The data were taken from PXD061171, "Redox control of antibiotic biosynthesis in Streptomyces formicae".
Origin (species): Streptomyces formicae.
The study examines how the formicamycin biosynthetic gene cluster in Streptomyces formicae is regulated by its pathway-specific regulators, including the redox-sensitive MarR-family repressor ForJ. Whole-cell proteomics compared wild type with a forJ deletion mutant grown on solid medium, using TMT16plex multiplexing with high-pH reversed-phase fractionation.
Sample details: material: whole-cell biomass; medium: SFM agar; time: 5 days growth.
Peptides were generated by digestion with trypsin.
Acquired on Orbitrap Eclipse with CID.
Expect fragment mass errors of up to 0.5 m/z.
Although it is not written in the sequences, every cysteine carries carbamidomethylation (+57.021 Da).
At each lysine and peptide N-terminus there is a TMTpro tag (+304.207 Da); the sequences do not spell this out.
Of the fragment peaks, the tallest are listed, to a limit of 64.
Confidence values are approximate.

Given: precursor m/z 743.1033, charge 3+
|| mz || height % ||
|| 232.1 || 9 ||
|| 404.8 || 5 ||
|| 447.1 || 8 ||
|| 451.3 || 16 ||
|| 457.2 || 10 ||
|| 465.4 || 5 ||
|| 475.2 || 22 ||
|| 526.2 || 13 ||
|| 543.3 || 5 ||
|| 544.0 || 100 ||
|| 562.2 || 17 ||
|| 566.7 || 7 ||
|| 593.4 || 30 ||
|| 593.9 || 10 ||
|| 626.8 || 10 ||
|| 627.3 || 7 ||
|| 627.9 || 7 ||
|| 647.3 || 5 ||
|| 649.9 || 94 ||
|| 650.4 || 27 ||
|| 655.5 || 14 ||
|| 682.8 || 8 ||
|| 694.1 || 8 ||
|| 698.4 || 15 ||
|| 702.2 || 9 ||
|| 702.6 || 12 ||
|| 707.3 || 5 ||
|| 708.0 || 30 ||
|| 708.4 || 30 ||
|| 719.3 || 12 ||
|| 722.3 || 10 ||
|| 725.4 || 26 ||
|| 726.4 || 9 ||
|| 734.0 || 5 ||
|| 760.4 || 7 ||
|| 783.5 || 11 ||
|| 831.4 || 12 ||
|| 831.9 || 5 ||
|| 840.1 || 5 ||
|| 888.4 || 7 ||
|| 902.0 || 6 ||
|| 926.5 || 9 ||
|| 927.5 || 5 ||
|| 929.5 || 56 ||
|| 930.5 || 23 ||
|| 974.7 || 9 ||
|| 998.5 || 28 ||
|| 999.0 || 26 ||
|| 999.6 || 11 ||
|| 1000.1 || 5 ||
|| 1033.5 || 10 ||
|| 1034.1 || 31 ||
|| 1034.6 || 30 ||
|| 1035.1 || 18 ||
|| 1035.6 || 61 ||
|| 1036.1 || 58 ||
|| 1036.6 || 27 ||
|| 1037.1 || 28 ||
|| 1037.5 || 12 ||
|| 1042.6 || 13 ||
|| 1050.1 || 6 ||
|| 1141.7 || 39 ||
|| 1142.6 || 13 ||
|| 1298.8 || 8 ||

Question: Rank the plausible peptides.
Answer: AKYDVLPIGITTDGR
Match probability: 99%

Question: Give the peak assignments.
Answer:
| m/z | ion |
|---|---|
| 232.1 | y2 |
| 404.8 | b2++ |
| 465.4 | y9++ |
| 544.0 | b4++ |
| 593.4 | b5++ |
| 649.9 | b6++ |
| 698.4 | b7++ |
| 719.3 | y7 |
| 783.5 | b9++ |
| 840.1 | b10++ |
| 926.5 | y14++ |
| 929.5 | y9 |
| 930.5 | y9 isotope |
| 998.5 | b13++ |
| 1042.6 | y10 |
| 1141.7 | y11 |
| 1142.6 | y11 isotope |
| 1298.8 | b6 |